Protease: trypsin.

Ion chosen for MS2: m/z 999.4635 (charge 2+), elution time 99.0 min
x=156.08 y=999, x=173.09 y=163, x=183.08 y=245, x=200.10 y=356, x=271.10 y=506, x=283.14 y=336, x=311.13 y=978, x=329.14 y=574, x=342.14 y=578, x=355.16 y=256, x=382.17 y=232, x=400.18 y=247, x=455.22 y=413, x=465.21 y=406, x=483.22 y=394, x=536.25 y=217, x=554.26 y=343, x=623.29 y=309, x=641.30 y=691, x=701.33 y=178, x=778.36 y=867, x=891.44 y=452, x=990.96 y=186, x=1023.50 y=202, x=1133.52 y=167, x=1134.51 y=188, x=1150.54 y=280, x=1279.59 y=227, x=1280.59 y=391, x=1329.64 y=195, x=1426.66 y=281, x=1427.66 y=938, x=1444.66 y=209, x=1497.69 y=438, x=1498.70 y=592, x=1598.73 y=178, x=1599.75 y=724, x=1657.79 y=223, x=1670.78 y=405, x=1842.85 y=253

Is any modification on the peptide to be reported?
No modifications to list.

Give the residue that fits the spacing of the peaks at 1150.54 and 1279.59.
The separation is 129.05, consistent with glutamate (E) at residue mass 129.04.

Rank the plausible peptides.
{"EAQATAFEQMLHWLADH": "very strong, 99%"}

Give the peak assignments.
y1 (156.08); a2 (173.09); b2-18 (183.08); internal-AQ (200.10); y2 (271.10); b3-18 (311.13); b3 (329.14); y3 (342.14); b4-18 (382.17); b4 (400.18); y4 (455.22); b5-18 (483.22); b6-18 (554.26); y5-18 (623.29); y5 (641.30); b7-18 (701.33); y6 (778.36); y9-17 (1133.52); y9 (1150.54); y10 (1279.59); y11 (1426.66); y12 (1497.69); y12 iso1 (1498.70); y13 (1598.73); b16 (1842.85)

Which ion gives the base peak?
The identity of the m/z 156.08 peak is y1: the last residue (H), charge 1+.